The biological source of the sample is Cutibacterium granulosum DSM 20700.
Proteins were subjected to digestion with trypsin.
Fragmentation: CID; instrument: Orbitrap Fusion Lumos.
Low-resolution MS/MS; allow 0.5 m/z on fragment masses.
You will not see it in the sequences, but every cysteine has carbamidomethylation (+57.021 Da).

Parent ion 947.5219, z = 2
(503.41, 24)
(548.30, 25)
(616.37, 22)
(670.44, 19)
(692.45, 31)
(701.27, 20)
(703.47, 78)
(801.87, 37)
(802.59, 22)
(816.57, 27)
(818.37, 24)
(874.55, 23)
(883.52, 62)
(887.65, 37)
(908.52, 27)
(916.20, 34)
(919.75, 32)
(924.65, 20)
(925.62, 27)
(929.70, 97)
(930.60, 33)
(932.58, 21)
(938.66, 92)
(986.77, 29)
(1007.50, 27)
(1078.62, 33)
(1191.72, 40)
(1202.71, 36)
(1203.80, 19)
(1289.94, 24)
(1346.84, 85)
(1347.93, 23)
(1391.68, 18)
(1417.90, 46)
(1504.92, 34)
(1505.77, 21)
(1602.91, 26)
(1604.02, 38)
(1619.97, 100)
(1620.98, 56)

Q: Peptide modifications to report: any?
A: Modifications to report: none.

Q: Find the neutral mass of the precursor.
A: Applying (m/z − 1.00728) × 2 yields 1893.029 Da.

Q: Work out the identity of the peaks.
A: 503.41 (y(4)+), 616.37 (y(5)+ +L), 703.47 (y(6)+ +S), 816.57 (y(7)+ +L), 887.65 (y(8)+ +A), 986.77 (y(9)+ +V), 1202.71 (y(11)+ +SE), 1289.94 (y(12)+ +S), 1346.84 (y(13)+ +G), 1417.90 (y(14)+ +A), 548.30 (b(5)+), 692.45 (b(7)+ +GS), 908.52 (b(9)+ +SE), 1007.50 (b(10)+ +V), 1078.62 (b(11)+ +A), 1191.72 (b(12)+ +L), 1391.68 (b(14)+ +SL), 1504.92 (b(15)+ +L), 1619.97 (b(16)+ +D), 874.55 (b(17)++ +K), 1602.91 (y(16)+ or b(16)-NH3+), 938.66 (precursor-H2O++), 1203.80 (y(11)+ isotope), 1347.93 (y(13)+ isotope), 1505.77 (b(15)+ isotope), 1620.98 (b(16)+ isotope)

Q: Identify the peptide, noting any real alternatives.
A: YKGQAGSSEVALSLLDKK
Confidence in the match: 98%
Other contenders: none found

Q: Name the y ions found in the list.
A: y4, y5, y6, y7, y8, y9, y11, y12, y13 and y14.

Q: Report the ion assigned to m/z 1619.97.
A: Identity of m/z 1619.97: b(16)+ - the first 16 residues (YKGQAGSSEVALSLLD), charge 1+.

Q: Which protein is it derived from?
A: Membrane protein (H641_07377, U1EVR4), residues 110 to 127; number of other genes with the same peptide: 1.